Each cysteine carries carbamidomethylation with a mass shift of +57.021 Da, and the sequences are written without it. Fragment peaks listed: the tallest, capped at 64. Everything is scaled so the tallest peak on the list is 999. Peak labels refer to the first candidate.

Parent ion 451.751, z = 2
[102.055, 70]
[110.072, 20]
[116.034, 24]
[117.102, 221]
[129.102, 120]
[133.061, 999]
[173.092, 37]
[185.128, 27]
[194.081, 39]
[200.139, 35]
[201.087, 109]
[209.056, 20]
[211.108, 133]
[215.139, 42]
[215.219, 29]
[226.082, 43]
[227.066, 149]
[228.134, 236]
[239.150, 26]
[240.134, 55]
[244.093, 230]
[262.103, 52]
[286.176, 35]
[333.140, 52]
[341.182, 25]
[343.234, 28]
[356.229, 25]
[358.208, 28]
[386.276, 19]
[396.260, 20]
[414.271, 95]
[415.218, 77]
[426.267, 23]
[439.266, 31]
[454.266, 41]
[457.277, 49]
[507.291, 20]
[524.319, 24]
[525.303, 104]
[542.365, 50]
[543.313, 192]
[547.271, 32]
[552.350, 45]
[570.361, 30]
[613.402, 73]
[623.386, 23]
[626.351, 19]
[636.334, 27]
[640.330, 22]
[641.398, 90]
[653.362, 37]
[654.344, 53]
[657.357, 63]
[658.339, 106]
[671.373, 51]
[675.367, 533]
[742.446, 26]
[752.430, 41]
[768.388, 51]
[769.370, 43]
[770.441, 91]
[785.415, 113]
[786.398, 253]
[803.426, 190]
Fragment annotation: 133.061 [y1 +N], 262.103 [y2 +E], 333.140 [y3 +A], 547.271 [y5 +TI], 675.367 [y6 +K], 803.426 [y7 +Q], 228.134 [b2 +VQ], 356.229 [b3 +K], 457.277 [b4 +T], 570.361 [b5 +I], 641.398 [b6 +A], 770.441 [b7 +E], 116.034 [y1-NH3], 244.093 [y2-H2O], 657.357 [y6-H2O], 658.339 [y6-NH3], 785.415 [y7-H2O], 786.398 [y7-NH3], 211.108 [b2-NH3], 439.266 [b4-H2O], 552.350 [b5-H2O], 623.386 [b6-H2O], 752.430 [b7-H2O], 200.139 [a2], 542.365 [a5], 613.402 [a6], 742.446 [a7], 173.092 [internal AE-CO], 185.128 [internal IA], 201.087 [internal AE], 215.139 [internal TI], 286.176 [internal TIA], 343.234 [internal KTI], 358.208 [internal QKT], 414.271 [internal KTIA], 415.218 [internal TIAE], 102.055 [E immonium]
Likeliest peptide: VQKTIAEN (firm)
Mods: none
Elemental formula: C38H67N11O14
Theoretical neutral mass: 901.4869 Da
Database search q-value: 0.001
Peptide ends: one end was not made by the enzyme
Residues whose order the peaks leave open: none

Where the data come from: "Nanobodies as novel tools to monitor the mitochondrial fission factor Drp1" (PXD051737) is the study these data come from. Origin (species): Homo sapiens. Protein digestion was performed with trypsin. Analysis was carried out on Q Exactive HF. The peak lists were processed by MaxQuant, which moves fragments of known charge to their 1+ m/z.